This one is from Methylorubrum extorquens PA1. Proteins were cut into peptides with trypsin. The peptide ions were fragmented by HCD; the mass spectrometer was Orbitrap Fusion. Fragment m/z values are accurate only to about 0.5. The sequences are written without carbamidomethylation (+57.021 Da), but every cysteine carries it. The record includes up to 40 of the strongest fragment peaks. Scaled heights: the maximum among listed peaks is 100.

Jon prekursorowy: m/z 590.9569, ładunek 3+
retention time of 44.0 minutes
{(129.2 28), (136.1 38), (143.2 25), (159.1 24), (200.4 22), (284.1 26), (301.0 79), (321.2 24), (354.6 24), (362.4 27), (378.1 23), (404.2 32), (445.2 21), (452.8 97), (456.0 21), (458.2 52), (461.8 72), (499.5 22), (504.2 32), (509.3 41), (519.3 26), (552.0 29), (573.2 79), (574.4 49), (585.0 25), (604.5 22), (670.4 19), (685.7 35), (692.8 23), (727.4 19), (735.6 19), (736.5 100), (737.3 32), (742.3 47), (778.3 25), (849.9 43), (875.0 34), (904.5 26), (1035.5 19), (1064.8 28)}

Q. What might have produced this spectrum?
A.
1. YHPHGDQSIYDALVR (secure)

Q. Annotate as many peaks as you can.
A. 136.1: Imm-Y | 301.0: b2+ | 354.6: b6++ | 452.8: b8-H2O++ or y12-H2O+++ | 458.2: y4+ | 461.8: b8++ | 509.3: b9-H2O++ | 573.2: y5+ | 585.0: parent-H2O+++ | 692.8: b12++ | 736.5: y6+ | 737.3: y6+ M+1 | 1035.5: b9+ | 1064.8: y9+

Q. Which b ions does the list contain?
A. b2, b6, b8, b9 and b12.

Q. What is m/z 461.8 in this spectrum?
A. m/z 461.8, ion b8++, the first 8 residues (YHPHGDQS), charge 2+.

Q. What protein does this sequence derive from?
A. DNA gyrase subunit A (gyrA, A0A1P8QMZ6), residues 88 to 102.

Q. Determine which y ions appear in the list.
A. y4, y5, y6 and y9.